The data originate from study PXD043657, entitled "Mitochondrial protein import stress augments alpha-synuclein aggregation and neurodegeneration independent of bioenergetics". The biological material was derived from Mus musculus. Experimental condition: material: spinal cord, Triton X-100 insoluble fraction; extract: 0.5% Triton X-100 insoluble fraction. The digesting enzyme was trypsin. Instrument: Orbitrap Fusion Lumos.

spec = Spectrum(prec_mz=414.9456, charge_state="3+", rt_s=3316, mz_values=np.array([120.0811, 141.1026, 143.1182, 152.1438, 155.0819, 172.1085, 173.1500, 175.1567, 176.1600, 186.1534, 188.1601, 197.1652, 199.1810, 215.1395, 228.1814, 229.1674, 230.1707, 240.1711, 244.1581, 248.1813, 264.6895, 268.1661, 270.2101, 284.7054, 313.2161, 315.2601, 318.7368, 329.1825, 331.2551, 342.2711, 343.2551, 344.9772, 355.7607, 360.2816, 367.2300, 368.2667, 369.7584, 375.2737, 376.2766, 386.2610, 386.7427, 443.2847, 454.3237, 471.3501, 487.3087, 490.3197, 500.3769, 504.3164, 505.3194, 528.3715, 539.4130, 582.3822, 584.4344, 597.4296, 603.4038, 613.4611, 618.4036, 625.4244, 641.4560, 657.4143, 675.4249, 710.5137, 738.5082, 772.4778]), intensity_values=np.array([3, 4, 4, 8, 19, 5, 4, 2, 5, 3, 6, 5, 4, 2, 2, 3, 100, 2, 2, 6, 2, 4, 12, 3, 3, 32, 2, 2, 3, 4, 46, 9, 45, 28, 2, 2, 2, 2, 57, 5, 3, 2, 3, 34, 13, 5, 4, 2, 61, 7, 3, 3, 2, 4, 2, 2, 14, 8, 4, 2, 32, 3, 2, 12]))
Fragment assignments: 376.2766: y_1; 505.3194: y_2; 618.4036: y_3; 675.4249: y_4; 772.4778: y_5; 386.7427: y_5++; 471.3501: b_2; 284.7054: b_3++; 625.4244: b_4; 313.2161: b_4++; 738.5082: b_5; 369.7584: b_5++; 487.3087: y_2-H2O; 244.1581: y_2-H2O++; 657.4143: y_4-H2O; 454.3237: b_2-NH3; 597.4296: a_4; 710.5137: a_5; 268.1661: internal PGL; 230.1707: whole tag
Possible identities:
* LK[+229.1629]PGLEK[+229.1629], probability 98%
Modified residues: a TMT 6/10/11-plex tag on K2 and a TMT 6/10/11-plex tag on K7
Chemical formula: C52[13C]8H105N11[15N]2O14
Intensity explained: 53%
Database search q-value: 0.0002